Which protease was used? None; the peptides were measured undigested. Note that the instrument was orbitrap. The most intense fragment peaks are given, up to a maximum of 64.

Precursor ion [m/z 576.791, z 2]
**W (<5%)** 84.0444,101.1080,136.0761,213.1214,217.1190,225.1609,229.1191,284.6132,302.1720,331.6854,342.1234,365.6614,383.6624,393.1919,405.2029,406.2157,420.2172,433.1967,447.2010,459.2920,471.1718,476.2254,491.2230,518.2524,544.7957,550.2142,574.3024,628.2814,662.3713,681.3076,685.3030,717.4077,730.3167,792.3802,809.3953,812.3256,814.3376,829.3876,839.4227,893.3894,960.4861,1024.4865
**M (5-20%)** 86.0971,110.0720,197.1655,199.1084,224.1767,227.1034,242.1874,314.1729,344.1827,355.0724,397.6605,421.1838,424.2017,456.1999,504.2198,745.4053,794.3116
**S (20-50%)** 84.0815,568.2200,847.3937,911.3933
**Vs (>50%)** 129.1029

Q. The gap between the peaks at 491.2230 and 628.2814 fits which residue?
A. Here the gap is 137.0584, a match for histidine (H) with its residue mass of 137.0589.

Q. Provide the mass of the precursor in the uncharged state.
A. In daltons, 1151.567, from (m/z − 1.00728) × 2.

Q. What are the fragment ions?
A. 84.0444 (imm(E-H2O)) | 84.0815 (imm(K-NH3)) | 86.0971 (imm(L/I)) | 101.1080 (a1) | 110.0720 (imm(H)) | 224.1767 (b2-H2O) | 225.1609 (b2-NH3) | 229.1191 (y2-H2O) | 242.1874 (b2) | 331.6854 (b6++) | 342.1234 (int(GHM[+15.9949])) | 344.1827 (y3) | 405.2029 (b7++) | 421.1838 (int(PEGH)) | 424.2017 (y8-CH4SO++) | 447.2010 (y8-H2O++) | 456.1999 (y8++) | 491.2230 (y4) | 518.2524 (b9++) | 544.7957 (precursor-CH4SO++) | 568.2200 (int(PEGHM[+15.9949])) | 628.2814 (y5) | 662.3713 (b6) | 685.3030 (y6) | 745.4053 (b7-CH4SO) | 792.3802 (b7-NH3) | 809.3953 (b7) | 814.3376 (y7) | 847.3937 (y8-CH4SO) | 893.3894 (y8-H2O) | 911.3933 (y8) | 960.4861 (y9-CH4SO) | 1024.4865 (y9)

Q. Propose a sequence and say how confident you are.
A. {"KLPEGHM[+15.9949]PEV": 0.99}

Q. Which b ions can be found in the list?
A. b2, b6, b7 and b9.

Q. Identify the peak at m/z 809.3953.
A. The signal at m/z 809.3953 is annotated b7: the first 7 residues (KLPEGHM), charge 1+.

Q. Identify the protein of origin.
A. Protein AHNAK2 (AHNAK2, Q8IVF2), residues 4530 to 4539.

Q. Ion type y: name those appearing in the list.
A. y3, y4, y5, y6, y7, y8 and y9.